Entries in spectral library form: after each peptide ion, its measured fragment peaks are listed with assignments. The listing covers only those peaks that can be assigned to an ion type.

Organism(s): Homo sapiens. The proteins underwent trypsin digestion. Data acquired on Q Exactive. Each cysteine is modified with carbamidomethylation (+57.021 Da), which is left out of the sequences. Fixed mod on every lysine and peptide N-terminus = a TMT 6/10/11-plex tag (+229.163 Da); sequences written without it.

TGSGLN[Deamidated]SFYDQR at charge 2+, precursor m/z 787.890
<112.087, 8> immonium R-NH3
<120.081, 13> immonium F
<136.076, 20> immonium Y
<157.108, 4> y1-H2O
<158.092, 11> y1-NH3
<175.119, 36> y1
<230.170, 100> whole tag
<285.167, 8> y2-H2O
<286.150, 18> y2-NH3
<303.177, 85> y2
<303.222, 9> a1
<331.218, 10> b1
<388.239, 5> b2
<447.276, 5> a3
<475.273, 8> b3
<532.292, 14> b4
<617.378, 8> a5
<645.375, 7> b5
<760.400, 21> b6
<815.366, 23> y6
<847.437, 7> b7
Estimated probability: 0.90

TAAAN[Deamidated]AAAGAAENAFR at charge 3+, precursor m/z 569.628
<112.086, 5> immonium R-NH3
<115.086, 16> internal-AA-CO
<120.081, 25> immonium F
<143.081, 12> internal-AA
<158.092, 12> y1-NH3
<159.076, 9> internal-AN[Deamidated]-CO
<175.119, 38> y1
<186.087, 5> internal-NA
<187.071, 16> internal-AN[Deamidated]
<200.103, 16> internal-AAG
<201.087, 7> internal-AE
<230.170, 43> whole tag
<244.092, 4> internal-EN
<258.108, 5> internal-AAN[Deamidated]
<297.119, 4> internal-AEN-H2O
<303.222, 4> a1
<305.160, 11> y2-NH3
<315.130, 7> internal-AEN
<322.186, 7> y2
<331.217, 12> b1
<374.258, 4> a2
<376.196, 4> y3-NH3
<393.224, 4> y3
<402.254, 26> b2
<445.297, 4> a3
<473.292, 60> b3
<490.240, 6> y4-NH3
<507.266, 23> y4
<544.328, 49> b4
<618.299, 4> y5-H2O
<636.309, 17> y5
<659.354, 100> b5
<702.397, 6> a6
<707.346, 24> y6
<730.391, 53> b6
<778.382, 11> y7
<801.427, 12> b7
<835.402, 32> y8
<906.440, 12> y9
<977.478, 5> y10
Estimated probability: 0.99